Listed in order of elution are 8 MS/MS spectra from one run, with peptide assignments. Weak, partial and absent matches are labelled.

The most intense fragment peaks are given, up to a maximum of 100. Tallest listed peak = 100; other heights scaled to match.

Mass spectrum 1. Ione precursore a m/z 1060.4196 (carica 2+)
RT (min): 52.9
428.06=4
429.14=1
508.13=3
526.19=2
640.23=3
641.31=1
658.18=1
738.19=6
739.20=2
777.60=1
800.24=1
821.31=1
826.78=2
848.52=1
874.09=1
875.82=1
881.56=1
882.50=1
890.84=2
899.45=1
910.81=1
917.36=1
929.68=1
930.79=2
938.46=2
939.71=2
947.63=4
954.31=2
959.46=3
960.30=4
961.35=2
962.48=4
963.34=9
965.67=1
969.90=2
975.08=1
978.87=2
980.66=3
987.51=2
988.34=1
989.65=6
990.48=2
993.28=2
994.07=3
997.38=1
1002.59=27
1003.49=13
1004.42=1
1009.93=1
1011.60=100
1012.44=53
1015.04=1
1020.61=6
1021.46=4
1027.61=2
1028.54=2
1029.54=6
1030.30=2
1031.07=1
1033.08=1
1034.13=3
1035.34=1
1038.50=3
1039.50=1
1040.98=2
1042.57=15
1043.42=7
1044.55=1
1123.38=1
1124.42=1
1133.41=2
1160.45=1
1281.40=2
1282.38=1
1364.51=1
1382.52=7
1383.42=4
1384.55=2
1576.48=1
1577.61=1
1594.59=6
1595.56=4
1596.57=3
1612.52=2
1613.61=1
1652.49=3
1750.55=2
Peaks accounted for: y7 960.30 | y10 +SAY 1281.40 | y11 +T 1382.52 | y15++ 959.46 | b4 526.19 | b6 +PD 738.19 | b13 1612.52 | b4-H3PO4 428.06 | b6-H3PO4 640.23 | b9-H3PO4 899.45 | b16-H3PO4++ 938.46 | precursor-H3PO4++ 1011.60 | b4-H3PO4 M+1 429.14 | b6-H3PO4 M+1 641.31 | b6 M+1 739.20 | y7 M+1 961.35 | y10 M+1 1282.38 | y11 M+1 1383.42 | b13 M+1 1613.61
Peptide call: TTRS[Phospho]PDTSAYC[Carbamidomethyl]YETMEK - strong
Mods: phosphorylation on S4 and carbamidomethylation on C11
Neutral mass: 2118.825 Da

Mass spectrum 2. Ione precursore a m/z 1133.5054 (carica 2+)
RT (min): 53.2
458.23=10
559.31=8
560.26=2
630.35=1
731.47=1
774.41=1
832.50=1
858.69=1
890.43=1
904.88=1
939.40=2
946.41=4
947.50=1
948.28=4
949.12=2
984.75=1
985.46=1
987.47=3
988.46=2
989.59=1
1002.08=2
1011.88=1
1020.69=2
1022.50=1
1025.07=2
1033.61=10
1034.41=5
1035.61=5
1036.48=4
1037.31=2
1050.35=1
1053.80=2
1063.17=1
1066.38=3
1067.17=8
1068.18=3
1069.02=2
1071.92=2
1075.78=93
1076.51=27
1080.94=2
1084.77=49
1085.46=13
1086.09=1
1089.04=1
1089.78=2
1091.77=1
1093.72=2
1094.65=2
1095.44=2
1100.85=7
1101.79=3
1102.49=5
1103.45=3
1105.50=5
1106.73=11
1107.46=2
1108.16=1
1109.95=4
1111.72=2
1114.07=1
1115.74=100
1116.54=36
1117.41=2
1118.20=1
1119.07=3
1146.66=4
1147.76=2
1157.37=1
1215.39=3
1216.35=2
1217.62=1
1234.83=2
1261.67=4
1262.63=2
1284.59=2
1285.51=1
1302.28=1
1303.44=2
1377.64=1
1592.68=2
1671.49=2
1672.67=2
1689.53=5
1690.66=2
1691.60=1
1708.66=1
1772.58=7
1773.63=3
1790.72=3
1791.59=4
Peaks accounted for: y5 559.31 | y9 946.41 | y11 +LS 1146.66 | y12 +D 1261.67 | b9-H2O 987.47 | b10-H3PO4 1022.50 | b10-H2O 1102.49 | b11-H2O 1215.39 | b5 or y4 458.23 | y10 or y19++ 1033.61 | precursor-H3PO4++ 1084.77 | y5 M+1 560.26 | y9 M+1 947.50 | b9-H2O M+1 988.46 | y11 M+1 1147.76 | b11-H2O M+1 1216.35 | y12 M+1 1262.63
Peptide call: EAGLSQS[Phospho]HDDLSNTTATPSVR - weak; alternatively EAGLS[Phospho]QSHDDLSNTTATPSVR - weak
Same sequence; the site is what is uncertain.
Neutral mass: 2264.996 Da

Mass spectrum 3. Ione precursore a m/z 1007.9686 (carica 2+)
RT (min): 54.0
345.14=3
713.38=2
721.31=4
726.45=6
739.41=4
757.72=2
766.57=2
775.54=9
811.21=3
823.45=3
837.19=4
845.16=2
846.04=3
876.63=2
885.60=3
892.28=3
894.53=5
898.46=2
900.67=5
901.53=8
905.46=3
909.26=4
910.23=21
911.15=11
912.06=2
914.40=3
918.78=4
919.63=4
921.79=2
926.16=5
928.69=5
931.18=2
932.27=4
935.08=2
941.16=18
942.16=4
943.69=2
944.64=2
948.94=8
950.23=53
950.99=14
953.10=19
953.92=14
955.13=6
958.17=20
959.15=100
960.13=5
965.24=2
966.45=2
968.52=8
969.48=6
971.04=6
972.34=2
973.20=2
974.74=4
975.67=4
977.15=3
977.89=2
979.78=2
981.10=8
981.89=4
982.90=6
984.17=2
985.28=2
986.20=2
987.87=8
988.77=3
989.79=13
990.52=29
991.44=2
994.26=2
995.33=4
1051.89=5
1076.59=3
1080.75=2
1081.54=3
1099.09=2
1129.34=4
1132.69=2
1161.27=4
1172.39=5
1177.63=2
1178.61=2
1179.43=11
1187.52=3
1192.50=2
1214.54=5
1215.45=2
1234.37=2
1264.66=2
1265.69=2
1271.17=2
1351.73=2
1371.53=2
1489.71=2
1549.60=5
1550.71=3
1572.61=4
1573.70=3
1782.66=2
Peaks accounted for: y3 +PTK 345.14 | y7 823.45 | y9 +PR 1076.59 | y10 +T 1177.63 | y12 +SS 1351.73 | y14++ +PT 775.54 | y16++ +GT[Phospho] 894.53 | b11 1192.50 | b14 +PSI 1489.71 | b15-H3PO4 1572.61 | precursor-H3PO4++ 959.15 | y10 M+1 1178.61 | b15-H3PO4 M+1 1573.70
Peptide call: NLGT[Phospho]PTSSTPRPSIT[Phospho]PTK - strong; alternatively NLGT[Phospho]PTSSTPRPS[Phospho]ITPTK - very weak
Same sequence; the site is what is uncertain.
Mods: phosphorylation on T4 and phosphorylation on T15
Neutral mass: 2013.923 Da

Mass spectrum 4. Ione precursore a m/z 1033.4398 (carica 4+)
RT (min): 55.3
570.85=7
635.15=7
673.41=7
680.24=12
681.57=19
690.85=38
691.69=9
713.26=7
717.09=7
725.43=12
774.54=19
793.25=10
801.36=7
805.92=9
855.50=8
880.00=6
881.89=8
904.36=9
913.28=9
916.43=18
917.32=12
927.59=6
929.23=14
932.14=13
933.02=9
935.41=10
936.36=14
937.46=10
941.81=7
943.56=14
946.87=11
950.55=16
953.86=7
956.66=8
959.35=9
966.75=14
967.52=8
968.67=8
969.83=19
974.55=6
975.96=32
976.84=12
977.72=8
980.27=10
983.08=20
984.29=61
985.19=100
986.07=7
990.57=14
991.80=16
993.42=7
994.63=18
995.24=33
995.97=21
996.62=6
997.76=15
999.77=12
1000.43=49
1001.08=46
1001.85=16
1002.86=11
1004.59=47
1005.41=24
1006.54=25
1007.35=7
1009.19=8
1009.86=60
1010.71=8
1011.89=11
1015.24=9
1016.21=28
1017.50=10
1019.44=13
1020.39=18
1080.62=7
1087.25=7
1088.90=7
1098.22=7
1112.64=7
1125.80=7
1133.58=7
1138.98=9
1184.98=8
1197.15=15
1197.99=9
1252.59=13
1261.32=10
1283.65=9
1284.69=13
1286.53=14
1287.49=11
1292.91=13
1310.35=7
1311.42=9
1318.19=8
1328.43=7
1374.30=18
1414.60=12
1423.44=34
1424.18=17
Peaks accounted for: y6 680.24 | y7 +L 793.25 | y9 +PE 1019.44 | y12++ +PPS[Phospho] 690.85 | y13++ +S[Phospho] 774.54 | y15++ +SQ 881.89 | y17++ +QT 996.62 | y19++ +GQ 1088.90 | y21++ +TD 1197.15 | y25++ 1423.44 | b6 713.26 | b9 +SEA 1000.43 | b12 +GTQ 1286.53 | b19++ 1006.54 | b24++ 1292.91 | b27-H3PO4++ 1424.18 | y11 or b24-H2O++ 1283.65 | precursor-H3PO4++++ 1009.19 | b12 M+1 1287.49
Peptide call: NIQQDNSEAGTQPQVQTDGQQTSQS[Phospho]PPS[Phospho]PELTSEESK - strong; alternatively NIQQDNSEAGTQPQVQTDGQQTS[Phospho]QSPPS[Phospho]PELTSEESK - very weak
Same sequence; the site is what is uncertain.
Mods: phosphorylation on S25 and phosphorylation on S28
Neutral mass: 4129.730 Da

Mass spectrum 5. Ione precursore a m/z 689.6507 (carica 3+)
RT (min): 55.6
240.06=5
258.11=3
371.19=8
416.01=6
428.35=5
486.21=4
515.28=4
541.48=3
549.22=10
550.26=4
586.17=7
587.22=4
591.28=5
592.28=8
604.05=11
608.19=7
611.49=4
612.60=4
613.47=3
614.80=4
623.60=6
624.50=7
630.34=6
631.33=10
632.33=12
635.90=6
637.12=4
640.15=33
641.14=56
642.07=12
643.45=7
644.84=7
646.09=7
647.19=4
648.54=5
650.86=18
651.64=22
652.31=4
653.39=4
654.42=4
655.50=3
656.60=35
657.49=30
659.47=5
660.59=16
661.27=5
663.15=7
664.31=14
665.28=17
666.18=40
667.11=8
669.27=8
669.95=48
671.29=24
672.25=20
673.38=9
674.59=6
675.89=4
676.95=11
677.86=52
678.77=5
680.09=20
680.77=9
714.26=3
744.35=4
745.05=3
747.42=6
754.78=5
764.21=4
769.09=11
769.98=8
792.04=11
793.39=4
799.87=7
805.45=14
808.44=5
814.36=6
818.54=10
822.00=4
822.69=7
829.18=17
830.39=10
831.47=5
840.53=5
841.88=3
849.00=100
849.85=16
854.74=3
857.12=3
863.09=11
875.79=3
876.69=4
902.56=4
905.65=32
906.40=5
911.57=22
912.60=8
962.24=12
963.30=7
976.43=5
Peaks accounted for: y5 643.45 | y14++ 805.45 | y15++ +S 849.00 | y16++ +I 905.65 | y16+++ 604.05 | y17++ +L 962.24 | b4 371.19 | b9 818.54 | precursor-H3PO4+++ 656.60
Peptide call: GSLISTDSGNS[Phospho]LPDRNPEK - moderate; alternatively GSLISTDS[Phospho]GNSLPDRNPEK - very weak
Same sequence; the site is what is uncertain.
Neutral mass: 2065.930 Da

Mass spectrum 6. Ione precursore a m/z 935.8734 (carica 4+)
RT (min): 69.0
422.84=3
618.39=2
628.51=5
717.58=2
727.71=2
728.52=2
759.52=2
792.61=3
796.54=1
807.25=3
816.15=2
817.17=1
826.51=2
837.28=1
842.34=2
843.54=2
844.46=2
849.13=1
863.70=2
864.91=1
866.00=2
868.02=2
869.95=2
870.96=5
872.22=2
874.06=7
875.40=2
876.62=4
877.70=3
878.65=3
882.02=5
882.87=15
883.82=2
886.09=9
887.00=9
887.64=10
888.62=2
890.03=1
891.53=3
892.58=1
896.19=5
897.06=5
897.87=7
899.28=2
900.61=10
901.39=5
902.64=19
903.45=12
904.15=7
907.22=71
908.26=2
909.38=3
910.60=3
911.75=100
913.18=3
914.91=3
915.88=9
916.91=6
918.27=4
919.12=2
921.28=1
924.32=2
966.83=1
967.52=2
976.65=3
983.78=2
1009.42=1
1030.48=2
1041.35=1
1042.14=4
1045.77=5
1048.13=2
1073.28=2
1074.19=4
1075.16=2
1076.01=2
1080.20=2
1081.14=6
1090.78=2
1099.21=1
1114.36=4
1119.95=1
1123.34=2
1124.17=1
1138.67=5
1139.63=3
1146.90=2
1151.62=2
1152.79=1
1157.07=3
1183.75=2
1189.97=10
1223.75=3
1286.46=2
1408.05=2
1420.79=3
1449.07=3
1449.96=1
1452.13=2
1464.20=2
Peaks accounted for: y5 618.39 | y7 +PE 844.46 | b20++ 1081.14 | b21++ +D 1138.67 | b23-H3PO4++ 1223.75 | y23-H2O+++ or y23-NH3+++ 886.09 | precursor-H3PO4++++ 911.75
Peptide call: SSHQDATDPEALWGVHQTEADS[Phospho]TS[Phospho]EGPEDEAQR - weak; alternatively SSHQDATDPEALWGVHQTEADST[Phospho]S[Phospho]EGPEDEAQR - very weak; alternatively SSHQDATDPEALWGVHQTEADS[Phospho]T[Phospho]SEGPEDEAQR - very weak
Same sequence; the site is what is uncertain.
Neutral mass: 3739.464 Da

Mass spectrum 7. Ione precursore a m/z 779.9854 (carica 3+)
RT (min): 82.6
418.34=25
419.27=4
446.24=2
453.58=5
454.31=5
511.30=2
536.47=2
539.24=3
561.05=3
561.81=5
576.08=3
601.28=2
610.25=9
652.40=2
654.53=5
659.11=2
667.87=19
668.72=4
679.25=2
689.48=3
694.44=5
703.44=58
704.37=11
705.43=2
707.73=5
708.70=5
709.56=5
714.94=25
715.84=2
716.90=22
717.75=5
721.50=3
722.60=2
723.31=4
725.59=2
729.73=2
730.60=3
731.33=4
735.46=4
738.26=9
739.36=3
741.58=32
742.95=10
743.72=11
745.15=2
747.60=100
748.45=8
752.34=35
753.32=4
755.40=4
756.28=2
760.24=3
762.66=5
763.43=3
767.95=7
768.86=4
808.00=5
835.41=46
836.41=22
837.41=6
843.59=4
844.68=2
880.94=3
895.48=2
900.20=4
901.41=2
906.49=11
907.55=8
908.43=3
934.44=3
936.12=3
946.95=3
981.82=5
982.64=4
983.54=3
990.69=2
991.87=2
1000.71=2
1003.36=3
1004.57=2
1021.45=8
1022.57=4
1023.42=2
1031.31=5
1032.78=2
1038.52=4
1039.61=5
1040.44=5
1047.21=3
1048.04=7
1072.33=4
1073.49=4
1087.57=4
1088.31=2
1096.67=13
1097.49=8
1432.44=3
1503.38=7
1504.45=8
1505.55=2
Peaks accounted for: y6 738.26 | y7 +P 835.41 | y7++ 418.34 | y8 +A 906.49 | y9 +D 1021.45 | b8 1003.36 | b11 +S[Phospho]FD 1432.44 | b12 +A 1503.38 | b12++ 752.34 | b18++ 1096.67 | b9-H3PO4 1072.33 | b10-H3PO4++ 610.25 | b11-H3PO4++ 667.87 | b12-H3PO4++ 703.44 | b16-H3PO4++ 934.44 | b11++ or y12-H2O++ 716.90 | b12-H2O++ or b12-NH3++ 743.72 | precursor-H3PO4+++ 747.60 | y6 M+1 739.36 | y7 M+1 836.41 | y8 M+1 907.55 | y9 M+1 1022.57 | b12 M+1 1504.45
Peptide call: HYTVGS[Phospho]YDS[Phospho]FDAPSDYIIK - very weak; alternatively HYT[Phospho]VGSYDS[Phospho]FDAPSDYIIK - very weak; alternatively HYTVGSY[Phospho]DS[Phospho]FDAPSDYIIK - very weak; alternatively HYT[Phospho]VGS[Phospho]YDSFDAPSDYIIK - very weak
Same sequence; the site is what is uncertain.
Neutral mass: 2336.934 Da

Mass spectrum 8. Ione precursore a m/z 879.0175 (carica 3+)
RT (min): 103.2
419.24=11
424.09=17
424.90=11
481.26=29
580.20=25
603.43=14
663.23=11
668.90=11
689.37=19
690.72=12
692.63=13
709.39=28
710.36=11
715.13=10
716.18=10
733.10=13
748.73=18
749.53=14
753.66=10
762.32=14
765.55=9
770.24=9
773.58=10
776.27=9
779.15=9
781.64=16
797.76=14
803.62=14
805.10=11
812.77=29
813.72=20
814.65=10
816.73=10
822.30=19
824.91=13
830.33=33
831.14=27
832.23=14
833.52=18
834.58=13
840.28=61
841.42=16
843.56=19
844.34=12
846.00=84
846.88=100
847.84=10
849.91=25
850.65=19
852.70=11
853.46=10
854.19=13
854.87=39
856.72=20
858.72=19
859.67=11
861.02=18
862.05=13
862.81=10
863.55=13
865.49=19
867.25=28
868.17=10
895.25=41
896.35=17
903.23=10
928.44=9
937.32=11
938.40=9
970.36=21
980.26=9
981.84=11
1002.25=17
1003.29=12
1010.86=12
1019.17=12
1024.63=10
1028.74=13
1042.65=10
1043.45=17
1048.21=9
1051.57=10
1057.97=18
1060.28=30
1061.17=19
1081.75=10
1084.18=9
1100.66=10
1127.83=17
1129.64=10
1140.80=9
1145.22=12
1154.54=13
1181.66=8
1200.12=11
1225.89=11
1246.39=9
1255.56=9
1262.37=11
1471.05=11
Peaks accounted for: y3 +NYK 424.09 | y4 +G 481.26 | y5 +V 580.20 | y6 +E 709.39 | y7 +W 895.25 | y8 +F 1042.65 | y9 +S 1129.64 | b9 1048.21 | b6-H3PO4 663.23 | precursor-H3PO4+++ 846.00 | y6 M+1 710.36 | y7 M+1 896.35
Peptide call: [Acetyl]-SGS[Phospho]YDEASEEITDSFWEVGNYK - weak; alternatively [Acetyl]-S[Phospho]GSYDEASEEITDSFWEVGNYK - very weak; alternatively [Acetyl]-SGSY[Phospho]DEASEEITDSFWEVGNYK - very weak; alternatively [Acetyl]-SGSYDEAS[Phospho]EEITDSFWEVGNYK - very weak
Same sequence; the site is what is uncertain.
Neutral mass: 2634.031 Da

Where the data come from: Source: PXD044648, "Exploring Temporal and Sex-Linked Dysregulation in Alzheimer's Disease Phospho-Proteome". The sample analysed here came from Mus musculus. Sample details: material: hippocampus; time: 9 months of age; extract: TiO2-enriched phosphopeptides. Cleavage enzyme: trypsin. MS instrument: LTQ Orbitrap Elite | fragmentation: CID. Low-resolution MS/MS; allow 0.5 m/z on fragment masses.